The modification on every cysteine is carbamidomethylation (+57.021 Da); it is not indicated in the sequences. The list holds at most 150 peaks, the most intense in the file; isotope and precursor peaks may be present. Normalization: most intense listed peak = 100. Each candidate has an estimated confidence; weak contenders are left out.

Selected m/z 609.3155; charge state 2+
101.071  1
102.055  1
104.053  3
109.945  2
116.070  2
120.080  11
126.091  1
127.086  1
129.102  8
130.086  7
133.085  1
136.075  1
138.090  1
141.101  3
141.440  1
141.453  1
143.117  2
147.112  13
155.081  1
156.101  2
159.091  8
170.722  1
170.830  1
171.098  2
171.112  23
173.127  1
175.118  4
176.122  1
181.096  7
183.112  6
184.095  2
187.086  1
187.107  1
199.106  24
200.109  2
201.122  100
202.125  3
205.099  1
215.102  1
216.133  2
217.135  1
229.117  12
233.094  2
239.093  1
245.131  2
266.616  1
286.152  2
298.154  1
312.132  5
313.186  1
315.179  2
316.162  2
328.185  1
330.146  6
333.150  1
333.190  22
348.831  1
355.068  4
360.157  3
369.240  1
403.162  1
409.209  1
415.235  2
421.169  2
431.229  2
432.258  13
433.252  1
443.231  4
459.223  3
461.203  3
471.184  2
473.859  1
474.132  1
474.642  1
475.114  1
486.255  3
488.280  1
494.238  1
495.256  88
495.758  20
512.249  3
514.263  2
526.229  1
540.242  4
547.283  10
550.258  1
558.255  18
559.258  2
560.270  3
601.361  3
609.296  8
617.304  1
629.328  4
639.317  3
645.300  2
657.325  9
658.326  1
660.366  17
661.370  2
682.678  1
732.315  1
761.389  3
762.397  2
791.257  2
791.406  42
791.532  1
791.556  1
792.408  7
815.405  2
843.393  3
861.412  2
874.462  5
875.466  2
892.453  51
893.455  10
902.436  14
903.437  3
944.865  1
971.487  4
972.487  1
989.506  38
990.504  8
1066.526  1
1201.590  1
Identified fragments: a(2) at 201.122; y(8)(2+) at 495.256; y(7) at 892.453; y(6) at 791.406; y(8) at 989.506; int(PT) at 199.106; int(PT-28) at 171.112; y(2) at 333.190; y(8)(2+) isotope at 495.758; b(5) at 558.255; y(5) at 660.366; y(3) at 432.258; y(1) at 147.112; b(2) at 229.117; y(4) at 547.283; y(7) isotope at 893.455; int(PTMLDV) at 657.325; y(8) isotope at 990.504; W immonium at 159.091; y(1)-18 at 129.102; int(PT-18) at 181.096; y(1)-17 at 130.086; y(6) isotope at 792.408; int(PTM) at 330.146; b(5)-18 at 540.242; int(LPTM) at 443.231; y(8)-18 at 971.487; int(TMLD) at 461.203; a(2) isotope at 202.125; y(8)-18(2+) at 486.255; M immonium at 104.053; int(MLD) at 360.157; int(MLDV) at 459.223; int(VW) at 286.152; y(2)-17 at 316.162; int(TM) at 233.094; int(LDVW) at 514.263; y(5) isotope at 661.370; y(2)-18 at 315.179; y(3)-17 at 415.235; b(5) isotope at 559.258; int(PT) isotope at 200.109; int(ML) at 245.131; int(LDV) at 328.185; b(4)-18 at 409.209; int(PTMLDV) isotope at 658.326; int(DV-28) at 187.107; int(TM-28) at 205.099; y(8)-18 isotope at 972.487; int(ML-28) at 217.135; int(DV) at 215.102
Candidate: DLPTMLDVWK 0.99
Mods: none
Calculated monoisotopic mass: 1216.6162 Da
Backbone bonds with an ion: 8 of 9

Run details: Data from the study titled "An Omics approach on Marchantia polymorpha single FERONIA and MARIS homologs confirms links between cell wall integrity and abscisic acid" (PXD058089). Sample origin: Marchantia polymorpha. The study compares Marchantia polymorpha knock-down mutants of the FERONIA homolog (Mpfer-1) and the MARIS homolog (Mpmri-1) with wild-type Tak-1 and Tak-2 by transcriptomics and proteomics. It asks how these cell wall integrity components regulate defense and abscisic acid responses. Recorded for this sample: run type: fraction series; material: thallus with rhizoids; pooled conditions: Tak-1, Tak-2, Mpfer-1, Mpmri-1; extract: strong cation exchange fractionation; fraction: SCX fraction 6. Cleaved with trypsin. These are HCD spectra acquired on Q Exactive Plus.